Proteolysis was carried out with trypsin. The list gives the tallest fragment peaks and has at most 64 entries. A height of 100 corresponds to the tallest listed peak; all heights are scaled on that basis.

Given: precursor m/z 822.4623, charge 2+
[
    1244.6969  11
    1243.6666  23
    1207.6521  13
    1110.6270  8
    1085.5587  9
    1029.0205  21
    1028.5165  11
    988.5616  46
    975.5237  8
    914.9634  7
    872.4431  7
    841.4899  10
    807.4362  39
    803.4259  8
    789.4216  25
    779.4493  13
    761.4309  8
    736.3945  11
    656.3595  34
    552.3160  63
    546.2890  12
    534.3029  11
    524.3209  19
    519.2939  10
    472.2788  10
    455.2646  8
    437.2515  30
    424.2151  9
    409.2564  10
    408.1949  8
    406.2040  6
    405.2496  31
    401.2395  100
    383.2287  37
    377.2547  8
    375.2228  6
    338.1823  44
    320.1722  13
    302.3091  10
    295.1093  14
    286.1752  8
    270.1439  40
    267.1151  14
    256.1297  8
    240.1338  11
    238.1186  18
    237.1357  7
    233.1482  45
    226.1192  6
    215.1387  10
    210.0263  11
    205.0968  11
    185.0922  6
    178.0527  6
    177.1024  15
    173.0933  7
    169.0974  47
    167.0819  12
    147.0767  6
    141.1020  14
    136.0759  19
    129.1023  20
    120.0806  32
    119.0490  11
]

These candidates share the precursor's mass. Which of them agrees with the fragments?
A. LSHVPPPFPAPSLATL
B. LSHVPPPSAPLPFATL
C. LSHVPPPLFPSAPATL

C fits best. Matched b and y ions per candidate: 6 for A, 6 for B and 13 for C.

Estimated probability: 0.99
Fragment ions:
- 120.08: imm(F)
- 141.10: internal AP-CO
- 167.08: internal PS-H2O
- 169.10: internal AP
- 173.09: internal AT
- 185.09: internal PS
- 215.14: y2-H2O
- 233.15: y2
- 237.14: internal HV
- 238.12: internal PSA-H2O
- 240.13: internal APA
- 256.13: internal PSA
- 270.14: internal PAT
- 286.18: y3-H2O
- 320.17: b3-H2O
- 338.18: b3
- 383.23: y4-H2O
- 401.24: y4
- 405.25: internal PPPL
- 409.26: a4
- 424.22: internal PSAPA
- 437.25: b4
- 455.26: internal PPLF
- 472.28: y5
- 534.30: b5
- 552.32: internal PPPLF
- 656.36: y7
- 803.43: y8
- 841.49: b8
- 988.56: b9
- 1110.63: y11
- 1207.65: y12
- 1243.67: b12